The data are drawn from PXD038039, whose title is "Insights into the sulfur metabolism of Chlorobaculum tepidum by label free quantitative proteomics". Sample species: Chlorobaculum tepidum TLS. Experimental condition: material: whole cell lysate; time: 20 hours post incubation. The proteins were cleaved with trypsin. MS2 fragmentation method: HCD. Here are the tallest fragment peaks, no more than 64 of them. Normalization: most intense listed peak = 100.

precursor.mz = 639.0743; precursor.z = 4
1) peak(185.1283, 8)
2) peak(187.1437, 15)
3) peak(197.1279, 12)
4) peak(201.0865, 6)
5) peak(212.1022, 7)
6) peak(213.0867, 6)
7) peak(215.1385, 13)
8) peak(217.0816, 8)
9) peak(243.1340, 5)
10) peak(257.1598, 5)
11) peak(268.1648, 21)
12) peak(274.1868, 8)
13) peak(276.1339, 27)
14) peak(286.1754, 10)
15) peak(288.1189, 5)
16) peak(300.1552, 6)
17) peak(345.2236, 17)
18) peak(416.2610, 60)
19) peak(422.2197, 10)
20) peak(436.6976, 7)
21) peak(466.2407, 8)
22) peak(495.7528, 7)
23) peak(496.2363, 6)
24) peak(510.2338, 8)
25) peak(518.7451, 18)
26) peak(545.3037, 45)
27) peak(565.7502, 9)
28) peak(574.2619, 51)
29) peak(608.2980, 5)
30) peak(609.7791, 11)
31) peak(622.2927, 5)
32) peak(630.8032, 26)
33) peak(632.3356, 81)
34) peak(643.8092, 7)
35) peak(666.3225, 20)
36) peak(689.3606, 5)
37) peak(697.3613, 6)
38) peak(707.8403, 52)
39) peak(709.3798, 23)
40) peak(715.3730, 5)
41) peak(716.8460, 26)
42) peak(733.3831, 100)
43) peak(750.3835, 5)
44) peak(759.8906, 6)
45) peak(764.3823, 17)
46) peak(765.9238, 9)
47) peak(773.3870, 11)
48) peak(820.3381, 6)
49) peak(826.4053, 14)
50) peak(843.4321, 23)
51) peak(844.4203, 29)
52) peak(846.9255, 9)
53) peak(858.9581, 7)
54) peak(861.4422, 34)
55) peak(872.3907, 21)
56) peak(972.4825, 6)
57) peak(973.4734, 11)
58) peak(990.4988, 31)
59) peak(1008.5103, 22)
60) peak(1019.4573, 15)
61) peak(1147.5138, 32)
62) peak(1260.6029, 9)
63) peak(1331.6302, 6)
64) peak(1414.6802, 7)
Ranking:
1. AKEHGFSDFQIATIFQTSEAAVR: very high, 99%
Error: +0.8 ppm
Bond coverage: 15 of 22
Protein match: Carbamoyl-phosphate synthase, large subunit (carB2, Q8KC34)
Protein's organism: Chlorobaculum tepidum
Precursor neutral mass: 2552.268 Da
Stretches of unproven order: A1-H4, G5-D8, V22-R23
Matched peaks: 274.19 = y2, 345.22 = y3, 416.26 = y4, 545.30 = y5, 632.34 = y6, 733.38 = y7, 861.44 = y8, 1008.51 = y9, 466.24 = b4, 872.39 = b8, 436.70 = b8^2+, 1019.46 = b9, 510.23 = b9^2+, 1147.51 = b10, 574.26 = b10^2+, 1260.60 = b11, 630.80 = b11^2+, 1331.63 = b12, 666.32 = b12^2+, 716.85 = b13^2+, 773.39 = b14^2+, 846.93 = b15^2+, 257.16 = y2-NH3, 715.37 = y7-H2O, 843.43 = y8-H2O, 844.42 = y8-NH3, 422.22 = y8-H2O^2+, 990.50 = y9-H2O, 495.75 = y9-H2O^2+, 565.75 = b10-NH3^2+, 622.29 = b11-NH3^2+, 1414.68 = b13-H2O, 707.84 = b13-H2O^2+, 764.38 = b14-H2O^2+, 185.13 = internal-IA, 187.14 = internal-TI-CO, 197.13 = internal-TI-H2O, 201.09 = internal-EA, 215.14 = internal-TI, 217.08 = internal-SE, 268.16 = internal-IAT-H2O, 276.13 = internal-FQ, 286.18 = internal-IAT, 288.12 = internal-SEA